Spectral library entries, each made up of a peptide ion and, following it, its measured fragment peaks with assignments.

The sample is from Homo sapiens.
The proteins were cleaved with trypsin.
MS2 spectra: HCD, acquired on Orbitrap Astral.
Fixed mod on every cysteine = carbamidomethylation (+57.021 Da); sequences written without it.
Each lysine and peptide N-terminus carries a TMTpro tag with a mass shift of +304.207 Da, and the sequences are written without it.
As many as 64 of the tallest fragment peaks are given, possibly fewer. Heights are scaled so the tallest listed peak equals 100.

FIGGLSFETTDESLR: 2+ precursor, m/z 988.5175
```text
110.071;27,
112.086;16 [immonium R-17],
120.080;21 [immonium F],
159.091;19,
167.084;15,
171.112;14,
175.118;48 [y(1)],
230.170;17,
233.181;24,
251.206;17,
278.183;13,
288.205;18 [y(2)],
305.213;22 [cleaved tag],
338.143;12,
342.208;17,
375.232;38 [y(3)],
388.291;13,
406.297;13,
418.297;19,
424.286;46 [a(1)],
435.184;16,
451.317;20,
452.283;33 [b(1)],
469.239;12,
500.210;13,
502.273;16,
504.275;100 [y(4)],
565.370;14 [b(2)],
572.319;19,
620.273;20,
622.385;20 [b(3)],
666.346;15,
679.413;15 [b(4)],
728.887;12,
762.338;26,
774.219;21,
821.425;15,
879.534;16 [b(6)],
911.147;25,
931.006;17,
964.522;14,
965.736;21,
974.225;14,
975.671;27,
975.874;53,
981.160;15,
985.142;19,
985.636;46,
1014.049;12,
1109.591;13,
1143.504;13,
1190.837;17,
1215.142;13,
1310.623;12,
1366.659;14,
1379.125;17,
1380.627;14,
1392.736;19,
1411.664;31 [y(13)],
1476.778;12,
1618.782;13,
1631.282;14,
1815.901;15,
1821.895;13
```
Estimated confidence: 99%

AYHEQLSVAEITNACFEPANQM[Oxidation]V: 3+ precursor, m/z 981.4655
```text
110.071;15 [immonium H],
230.168;13,
243.109;13 [internal NQ],
259.074;15,
265.120;25 [y(2)],
280.110;16,
283.139;35 [internal PAN],
300.156;13 [internal VAE],
311.171;21,
338.689;29 [b(3)^2+],
375.169;40 [y(3)-18],
376.157;22,
394.179;32,
403.210;21 [b(4)^2+],
411.198;32 [internal PANQ],
415.220;12 [internal AEIT],
423.184;17,
467.237;62 [b(5)^2+],
467.739;69 [b(5)^2+ iso1],
494.235;30,
507.220;19 [y(4)],
509.783;30,
512.235;14,
523.226;12,
523.781;94 [b(6)^2+],
535.265;33,
539.315;25 [b(2)],
549.782;14,
553.305;22,
558.242;16,
558.290;76 [b(7)-18^2+],
567.296;96 [b(7)^2+],
593.827;15,
602.831;13,
607.823;63 [b(8)-18^2+],
617.332;30,
632.334;21,
652.349;36 [b(9)^2+],
652.848;50 [b(9)^2+ iso1],
658.299;13,
675.310;59 [y(6)],
676.370;53 [b(3)],
716.868;100 [b(10)^2+],
773.914;21,
805.365;13,
805.418;30 [b(4)],
814.936;13 [b(12)-18^2+],
824.438;23,
872.948;12,
881.453;12,
907.464;14 [b(14)-18^2+],
916.493;12,
933.474;20 [b(5)],
962.807;12,
967.471;14,
972.330;40,
1047.556;18,
1121.592;21,
1133.592;17 [b(7)],
1146.048;16,
1325.135;14,
1346.627;12,
1545.808;12 [b(11)],
1750.161;20
```
Estimated confidence: 99%